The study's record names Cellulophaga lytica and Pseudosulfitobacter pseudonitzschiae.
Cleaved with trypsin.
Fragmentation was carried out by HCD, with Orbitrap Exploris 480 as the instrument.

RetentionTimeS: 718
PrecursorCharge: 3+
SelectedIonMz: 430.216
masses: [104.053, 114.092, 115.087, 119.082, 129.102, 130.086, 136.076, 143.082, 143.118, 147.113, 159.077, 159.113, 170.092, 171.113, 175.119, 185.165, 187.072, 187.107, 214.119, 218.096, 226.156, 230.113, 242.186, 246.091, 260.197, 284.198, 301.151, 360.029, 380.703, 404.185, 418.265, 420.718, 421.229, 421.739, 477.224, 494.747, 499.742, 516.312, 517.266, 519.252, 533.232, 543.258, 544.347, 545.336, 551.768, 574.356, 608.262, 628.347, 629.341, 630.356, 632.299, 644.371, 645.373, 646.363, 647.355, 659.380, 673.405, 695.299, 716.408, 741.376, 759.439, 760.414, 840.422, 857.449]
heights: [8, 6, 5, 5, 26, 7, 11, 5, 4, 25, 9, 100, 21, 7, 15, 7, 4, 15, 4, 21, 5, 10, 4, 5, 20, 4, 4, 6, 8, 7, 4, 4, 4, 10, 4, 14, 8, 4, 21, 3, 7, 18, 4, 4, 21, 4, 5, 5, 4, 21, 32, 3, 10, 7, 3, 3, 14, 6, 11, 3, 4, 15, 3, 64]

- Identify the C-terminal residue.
  Arginine, symbol R.

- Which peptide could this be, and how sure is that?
  SVNMPKDNVER [0.99]

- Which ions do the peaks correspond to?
  104.053 (imm M), 159.113 (a2), 175.119 (y1), 187.107 (b2), 214.119 (internal VN), 218.096 (internal NM-CO), 226.156 (internal PK), 246.091 (internal NM), 301.151 (b3), 380.703 (y6++), 420.718 (y7-NH3++), 494.747 (y8++), 543.258 (y9-NH3++), 551.768 (y9++), 632.299 (y5), 840.422 (y7-NH3), 857.449 (y7)

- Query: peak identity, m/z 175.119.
  Assignment for m/z 175.119: y1, i.e. the last residue (R), charge 1+.

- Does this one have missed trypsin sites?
  1 missed, following K6.